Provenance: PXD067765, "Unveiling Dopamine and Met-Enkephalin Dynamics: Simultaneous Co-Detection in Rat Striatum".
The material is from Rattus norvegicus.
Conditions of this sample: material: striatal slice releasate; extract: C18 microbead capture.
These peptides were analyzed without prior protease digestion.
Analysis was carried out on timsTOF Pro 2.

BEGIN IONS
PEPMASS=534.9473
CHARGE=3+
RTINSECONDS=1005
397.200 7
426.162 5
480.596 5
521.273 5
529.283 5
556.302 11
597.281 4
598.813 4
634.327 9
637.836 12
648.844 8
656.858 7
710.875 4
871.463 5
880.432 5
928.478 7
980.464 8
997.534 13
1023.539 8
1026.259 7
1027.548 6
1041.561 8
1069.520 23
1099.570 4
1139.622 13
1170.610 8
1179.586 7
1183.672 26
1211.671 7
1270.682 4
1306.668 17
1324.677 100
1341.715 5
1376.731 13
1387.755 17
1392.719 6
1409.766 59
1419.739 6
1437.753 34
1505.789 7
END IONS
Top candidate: PEAVSEKREIQGLF [95%]
Mods: none
Monoisotopic mass: 1601.8413 Da
Mass error: -13.2 ppm
From protein: Microtubule-associated protein 2 (Map2, P15146)
Residues: 524-537
Species: Rattus norvegicus
Measured neutral mass: 1601.820 Da
Peak identities: 1376.731 y12+ | 1505.789 y13+ | 397.200 b4+ | 1139.622 b10+ | 634.327 b11++ | 1324.677 b12+ | 1437.753 b13+ | 880.432 b8-NH3+ | 1306.668 b12-H2O+ | 1419.739 b13-H2O+ | 710.875 b13-NH3++ | 1409.766 a13+ | 529.283 precursor-NH3+++